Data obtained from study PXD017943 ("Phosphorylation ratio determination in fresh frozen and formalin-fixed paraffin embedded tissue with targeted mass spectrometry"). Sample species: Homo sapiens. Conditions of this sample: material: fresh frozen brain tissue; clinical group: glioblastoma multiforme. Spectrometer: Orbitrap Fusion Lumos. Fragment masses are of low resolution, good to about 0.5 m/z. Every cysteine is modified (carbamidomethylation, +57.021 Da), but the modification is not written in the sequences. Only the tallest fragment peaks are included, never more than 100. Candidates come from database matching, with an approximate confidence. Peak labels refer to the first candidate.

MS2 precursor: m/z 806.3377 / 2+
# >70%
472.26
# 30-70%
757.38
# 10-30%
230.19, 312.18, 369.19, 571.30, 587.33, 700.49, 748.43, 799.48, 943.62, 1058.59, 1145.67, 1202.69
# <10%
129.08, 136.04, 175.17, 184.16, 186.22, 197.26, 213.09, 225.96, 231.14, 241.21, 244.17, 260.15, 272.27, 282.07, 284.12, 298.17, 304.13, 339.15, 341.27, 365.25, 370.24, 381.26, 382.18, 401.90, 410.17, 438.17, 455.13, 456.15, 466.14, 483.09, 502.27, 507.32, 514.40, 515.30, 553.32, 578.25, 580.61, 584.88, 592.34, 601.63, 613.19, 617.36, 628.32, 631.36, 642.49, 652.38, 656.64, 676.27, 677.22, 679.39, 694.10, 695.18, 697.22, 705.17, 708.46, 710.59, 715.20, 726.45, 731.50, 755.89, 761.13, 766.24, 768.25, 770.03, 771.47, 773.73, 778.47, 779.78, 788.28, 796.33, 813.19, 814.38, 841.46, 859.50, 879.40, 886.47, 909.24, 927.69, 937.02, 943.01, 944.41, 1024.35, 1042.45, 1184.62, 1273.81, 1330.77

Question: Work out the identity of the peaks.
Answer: 175.17 -> y1 | 472.26 -> y4 | 571.30 -> y5 | 700.49 -> y6 | 799.48 -> y7 | 927.69 -> y8 | 1330.77 -> y10 | 282.07 -> b3 | 813.19 -> b6 | 553.32 -> y5-H2O | 184.16 -> b3-H3PO4 | 587.33 -> b5-H3PO4 | 715.20 -> b6-H3PO4 | 814.38 -> b7-H3PO4 | 1024.35 -> b8-NH3 | 1042.45 -> b9-H3PO4 | 757.38 -> precursor-H3PO4²⁺

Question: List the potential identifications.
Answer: S(ph)GGY(ph)CKVEVPSLR
Reliability: 99%
Competing matches: none

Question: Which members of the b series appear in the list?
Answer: b3 and b6.

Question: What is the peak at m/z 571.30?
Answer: Assignment for m/z 571.30: y5, i.e. the last 5 residues (VPSLR), charge 1+.

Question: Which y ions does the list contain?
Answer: y1, y4, y5, y6, y7, y8 and y10.